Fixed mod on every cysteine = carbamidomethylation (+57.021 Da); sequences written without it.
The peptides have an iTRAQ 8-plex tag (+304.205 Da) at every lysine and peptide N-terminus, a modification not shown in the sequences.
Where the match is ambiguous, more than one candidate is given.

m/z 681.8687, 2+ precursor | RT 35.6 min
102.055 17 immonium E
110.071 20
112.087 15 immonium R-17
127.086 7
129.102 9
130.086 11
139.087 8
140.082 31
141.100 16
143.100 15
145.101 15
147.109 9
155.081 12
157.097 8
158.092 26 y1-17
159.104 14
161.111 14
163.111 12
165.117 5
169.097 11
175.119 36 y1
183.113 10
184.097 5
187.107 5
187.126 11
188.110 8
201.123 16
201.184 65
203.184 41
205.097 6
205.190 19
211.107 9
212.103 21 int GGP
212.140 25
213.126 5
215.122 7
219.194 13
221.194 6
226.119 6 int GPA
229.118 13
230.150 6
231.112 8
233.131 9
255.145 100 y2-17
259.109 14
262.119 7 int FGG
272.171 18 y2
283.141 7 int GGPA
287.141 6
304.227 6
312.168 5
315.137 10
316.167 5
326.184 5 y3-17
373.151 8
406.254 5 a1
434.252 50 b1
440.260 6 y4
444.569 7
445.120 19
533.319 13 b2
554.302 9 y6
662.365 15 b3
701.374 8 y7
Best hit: EVEFGGPAPR
Est. probability: 99%
Other possibilities: none
Mods: only the fixed ones
Theoretical neutral mass: 1361.7246 Da
Precursor mass error: -1.3 ppm
Backbone bonds with an ion: 7 of 9
Residues the ladder does not order: P7-A8

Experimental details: The analysed material came from Rattus rattus. Recorded for this sample: material: INS-1E insulinoma cells; strain: INS-1E. Digested with trypsin. The instrument was LTQ Orbitrap Velos, and the fragmentation method was HCD.